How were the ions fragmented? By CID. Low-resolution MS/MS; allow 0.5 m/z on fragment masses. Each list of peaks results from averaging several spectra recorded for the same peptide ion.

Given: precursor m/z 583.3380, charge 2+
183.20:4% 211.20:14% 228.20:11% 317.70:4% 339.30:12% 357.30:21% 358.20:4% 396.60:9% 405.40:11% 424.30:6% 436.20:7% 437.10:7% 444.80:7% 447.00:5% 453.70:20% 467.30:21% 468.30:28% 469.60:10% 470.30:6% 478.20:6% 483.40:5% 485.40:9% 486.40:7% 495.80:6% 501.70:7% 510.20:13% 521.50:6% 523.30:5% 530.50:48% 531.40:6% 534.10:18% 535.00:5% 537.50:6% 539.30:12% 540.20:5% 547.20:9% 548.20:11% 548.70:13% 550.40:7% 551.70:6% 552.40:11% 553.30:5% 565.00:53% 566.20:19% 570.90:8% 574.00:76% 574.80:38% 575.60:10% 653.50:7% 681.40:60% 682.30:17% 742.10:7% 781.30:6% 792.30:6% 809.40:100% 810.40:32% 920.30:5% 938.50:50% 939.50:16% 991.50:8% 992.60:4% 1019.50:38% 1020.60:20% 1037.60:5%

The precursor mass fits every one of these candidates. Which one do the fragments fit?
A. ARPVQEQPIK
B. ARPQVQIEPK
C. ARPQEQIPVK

ARPVQEQPIK, candidate A. Looking at matched b and y ions, we get 15 for A, 10 for B and 9 for C.

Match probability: 0.99
Matched peaks:
357.30: y3
485.40: y4
938.50: y8
228.20: b2
424.30: b4
552.40: b5
681.40: b6
809.40: b7
405.40: b7²⁺
453.70: b8²⁺
1019.50: b9
339.30: y3-H2O
467.30: y4-H2O
468.30: y4-NH3
211.20: b2-NH3
574.00: parent-H2O²⁺
358.20: y3 13C
553.30: b5 13C
682.30: b6 13C
810.40: b7 13C
939.50: y8 13C
1020.60: b9 13C